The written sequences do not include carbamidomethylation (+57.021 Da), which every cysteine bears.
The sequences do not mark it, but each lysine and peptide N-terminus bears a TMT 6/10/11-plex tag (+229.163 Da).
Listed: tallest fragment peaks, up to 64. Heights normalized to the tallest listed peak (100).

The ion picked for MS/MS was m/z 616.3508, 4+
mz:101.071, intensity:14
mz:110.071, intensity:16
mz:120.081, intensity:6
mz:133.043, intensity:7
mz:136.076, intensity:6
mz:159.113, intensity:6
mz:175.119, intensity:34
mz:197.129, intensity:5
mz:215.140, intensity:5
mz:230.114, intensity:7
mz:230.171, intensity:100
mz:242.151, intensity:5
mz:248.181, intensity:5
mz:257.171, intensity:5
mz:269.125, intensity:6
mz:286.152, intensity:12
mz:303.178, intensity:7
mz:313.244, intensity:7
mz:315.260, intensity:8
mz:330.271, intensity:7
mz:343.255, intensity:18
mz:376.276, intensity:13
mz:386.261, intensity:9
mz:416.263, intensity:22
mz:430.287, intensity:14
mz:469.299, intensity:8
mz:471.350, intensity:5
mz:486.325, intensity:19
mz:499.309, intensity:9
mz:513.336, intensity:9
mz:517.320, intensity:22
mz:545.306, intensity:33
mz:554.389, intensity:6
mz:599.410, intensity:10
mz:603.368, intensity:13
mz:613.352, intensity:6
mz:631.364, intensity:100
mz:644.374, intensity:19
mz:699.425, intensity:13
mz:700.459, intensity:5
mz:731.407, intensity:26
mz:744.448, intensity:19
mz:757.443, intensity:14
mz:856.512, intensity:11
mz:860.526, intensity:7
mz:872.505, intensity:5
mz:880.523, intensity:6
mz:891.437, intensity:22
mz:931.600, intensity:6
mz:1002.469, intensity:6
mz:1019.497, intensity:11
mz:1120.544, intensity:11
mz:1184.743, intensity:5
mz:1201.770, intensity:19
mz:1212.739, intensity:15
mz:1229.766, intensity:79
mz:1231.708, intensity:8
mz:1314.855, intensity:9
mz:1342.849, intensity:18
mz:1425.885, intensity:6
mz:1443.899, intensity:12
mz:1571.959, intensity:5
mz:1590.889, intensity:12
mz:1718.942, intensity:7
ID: ISSNIQKITQCSVEIQR
Posterior probability: 99%
Other possibilities: n/a
Formula: C99[13C]8H186N28[15N]2O33S | Matched intensity: 81% | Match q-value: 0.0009 | Organism: Homo sapiens | Order not shown by the fragments: none
Peak annotations:
cleaved tag	230.171
b4+	631.364
b7+	1229.766
y1+	175.119
y4+	545.306
y6+	731.407
b3+	517.320
y3+	416.263
y7+	891.437
b5+	744.448
y5+	644.374
a7+	1201.770
int(QK)	486.325
b8+	1342.849
b1+	343.255
b7-NH3+	1212.739
b2+	430.287
Q immonium	101.071
a4+	603.368
y2-NH3+	286.152
y11+	1590.889
b9+	1443.899
y8+	1019.497
y9+	1120.544
int(IQK)	599.410
a8+	1314.855
b3-H2O+	499.309
a1+	315.260
y2+	303.178
C(cam) immonium	133.043
int(TQ)	230.114
y12+	1718.942
b4-H2O+	613.352
y8-NH3+	1002.469
b9-H2O+	1425.885
int(IQ)	242.151
int(KI)	471.350
int(IT)	215.140
int(IT-H2O)	197.129
int(QKIT)	700.459
b6+	872.505
b10+	1571.959

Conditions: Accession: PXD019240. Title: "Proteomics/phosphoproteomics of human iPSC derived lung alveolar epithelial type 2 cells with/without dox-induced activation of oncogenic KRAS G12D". The biological material was derived from Homo sapiens. For digestion, trypsin was used. The peptides were measured on Q Exactive HF-X. Multiply charged fragments may be listed at their singly charged m/z, since the data were charge-deconvoluted.